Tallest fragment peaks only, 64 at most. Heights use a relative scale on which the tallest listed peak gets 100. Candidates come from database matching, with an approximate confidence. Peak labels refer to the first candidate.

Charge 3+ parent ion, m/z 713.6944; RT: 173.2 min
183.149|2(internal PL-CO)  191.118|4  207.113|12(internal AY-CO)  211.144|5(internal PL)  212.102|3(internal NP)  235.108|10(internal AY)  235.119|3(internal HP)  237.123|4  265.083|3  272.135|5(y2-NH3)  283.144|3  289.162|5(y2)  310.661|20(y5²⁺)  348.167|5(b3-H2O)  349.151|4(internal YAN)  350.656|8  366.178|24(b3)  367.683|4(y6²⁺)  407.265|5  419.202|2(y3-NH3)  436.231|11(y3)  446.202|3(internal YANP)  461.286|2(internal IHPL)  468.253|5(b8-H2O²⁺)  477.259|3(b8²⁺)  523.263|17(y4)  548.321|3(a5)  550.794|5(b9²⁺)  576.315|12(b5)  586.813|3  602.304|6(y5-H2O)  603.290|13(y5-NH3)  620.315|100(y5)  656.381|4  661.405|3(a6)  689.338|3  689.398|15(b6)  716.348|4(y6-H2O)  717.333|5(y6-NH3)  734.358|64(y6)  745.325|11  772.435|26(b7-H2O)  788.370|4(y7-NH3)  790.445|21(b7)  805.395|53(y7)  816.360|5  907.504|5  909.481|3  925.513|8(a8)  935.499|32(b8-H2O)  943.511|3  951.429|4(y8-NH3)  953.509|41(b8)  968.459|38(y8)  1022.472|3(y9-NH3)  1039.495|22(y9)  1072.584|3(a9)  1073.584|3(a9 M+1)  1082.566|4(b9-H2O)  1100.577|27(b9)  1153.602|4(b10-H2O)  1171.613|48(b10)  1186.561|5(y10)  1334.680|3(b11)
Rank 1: DIHPLLTYFAYANPSFNR
Posterior probability: 0.99
Error: +1.3 ppm; Backbone bonds with an ion: 13 of 17; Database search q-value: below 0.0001; Precursor neutral mass: 2138.061 Da; Order taken from the database: D1-H3, P4-L5, N17-R18

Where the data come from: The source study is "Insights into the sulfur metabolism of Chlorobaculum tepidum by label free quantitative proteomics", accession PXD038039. Species of origin: Chlorobaculum tepidum TLS. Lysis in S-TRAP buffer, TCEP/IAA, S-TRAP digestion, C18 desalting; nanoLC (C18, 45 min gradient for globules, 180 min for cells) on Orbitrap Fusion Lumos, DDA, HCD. Recorded for this sample: material: whole cell lysate; time: 40 hours post incubation. Proteins were digested with trypsin. Peptide fragmentation: HCD.